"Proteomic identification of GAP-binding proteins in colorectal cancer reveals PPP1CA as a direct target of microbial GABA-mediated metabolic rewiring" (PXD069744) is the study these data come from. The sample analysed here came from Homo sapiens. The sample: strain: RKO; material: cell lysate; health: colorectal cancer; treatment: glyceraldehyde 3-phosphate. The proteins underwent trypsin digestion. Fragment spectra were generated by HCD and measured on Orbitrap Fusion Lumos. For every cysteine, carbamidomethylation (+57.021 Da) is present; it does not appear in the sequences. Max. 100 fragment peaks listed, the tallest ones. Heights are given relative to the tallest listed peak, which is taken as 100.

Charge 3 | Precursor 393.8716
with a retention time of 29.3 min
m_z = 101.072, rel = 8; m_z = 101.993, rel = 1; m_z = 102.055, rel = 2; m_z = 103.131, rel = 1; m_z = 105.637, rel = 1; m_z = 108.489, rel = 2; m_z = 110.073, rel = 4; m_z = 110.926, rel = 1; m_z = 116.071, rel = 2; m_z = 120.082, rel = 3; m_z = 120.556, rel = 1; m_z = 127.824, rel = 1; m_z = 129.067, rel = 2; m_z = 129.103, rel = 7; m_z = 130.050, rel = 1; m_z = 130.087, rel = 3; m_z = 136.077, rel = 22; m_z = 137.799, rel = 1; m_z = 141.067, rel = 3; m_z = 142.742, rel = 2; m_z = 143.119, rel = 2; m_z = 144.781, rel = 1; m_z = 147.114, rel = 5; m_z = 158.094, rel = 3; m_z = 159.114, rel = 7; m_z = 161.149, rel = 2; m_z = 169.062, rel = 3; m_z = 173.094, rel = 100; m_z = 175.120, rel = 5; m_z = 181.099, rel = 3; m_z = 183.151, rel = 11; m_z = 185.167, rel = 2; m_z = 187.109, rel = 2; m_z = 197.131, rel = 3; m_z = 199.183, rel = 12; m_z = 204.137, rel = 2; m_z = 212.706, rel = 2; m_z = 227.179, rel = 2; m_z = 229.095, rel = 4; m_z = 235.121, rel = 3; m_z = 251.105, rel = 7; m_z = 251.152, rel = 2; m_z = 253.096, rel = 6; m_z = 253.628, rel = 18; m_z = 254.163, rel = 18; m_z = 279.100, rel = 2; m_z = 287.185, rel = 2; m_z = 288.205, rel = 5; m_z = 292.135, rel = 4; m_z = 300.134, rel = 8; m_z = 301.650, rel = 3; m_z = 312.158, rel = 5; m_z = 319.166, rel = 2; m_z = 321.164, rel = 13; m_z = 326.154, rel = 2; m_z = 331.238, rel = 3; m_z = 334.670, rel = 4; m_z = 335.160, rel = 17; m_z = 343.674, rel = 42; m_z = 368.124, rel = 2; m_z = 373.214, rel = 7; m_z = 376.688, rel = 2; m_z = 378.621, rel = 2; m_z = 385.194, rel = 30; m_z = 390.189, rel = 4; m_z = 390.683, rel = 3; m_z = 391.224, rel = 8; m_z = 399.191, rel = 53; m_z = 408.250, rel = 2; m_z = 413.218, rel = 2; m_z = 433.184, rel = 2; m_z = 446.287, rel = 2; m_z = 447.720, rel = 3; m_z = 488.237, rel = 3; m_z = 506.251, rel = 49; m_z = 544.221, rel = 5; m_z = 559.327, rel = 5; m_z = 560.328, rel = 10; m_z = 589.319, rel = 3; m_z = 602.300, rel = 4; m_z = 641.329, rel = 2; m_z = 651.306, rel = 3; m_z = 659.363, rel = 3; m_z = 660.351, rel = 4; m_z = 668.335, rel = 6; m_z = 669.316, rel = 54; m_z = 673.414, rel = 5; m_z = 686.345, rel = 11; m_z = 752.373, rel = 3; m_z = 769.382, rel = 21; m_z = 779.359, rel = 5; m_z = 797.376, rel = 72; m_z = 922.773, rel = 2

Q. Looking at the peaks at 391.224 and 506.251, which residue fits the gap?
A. They sit 115.027 apart, and that matches aspartate (D) (residue mass 115.027).

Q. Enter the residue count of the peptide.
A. Its length is 10 residues.

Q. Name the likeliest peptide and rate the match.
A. RPHDYQPLPG - secure

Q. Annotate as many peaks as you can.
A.
  173.094 y2
  254.163 b2
  391.224 b3
  506.251 b4
  253.628 b4(2+)
  669.316 b5
  335.160 b5(2+)
  797.376 b6
  399.191 b6(2+)
  447.720 b7(2+)
  373.214 b3-H2O
  187.109 b3-H2O(2+)
  488.237 b4-H2O
  651.306 b5-H2O
  326.154 b5-H2O(2+)
  779.359 b6-H2O
  390.189 b6-H2O(2+)
  769.382 a6
  235.121 PH internal
  251.105 DY-CO internal
  253.096 HD internal
  279.100 DY internal
  544.221 HDYQ internal
  101.072 immonium Q
  110.073 immonium H
  136.077 immonium Y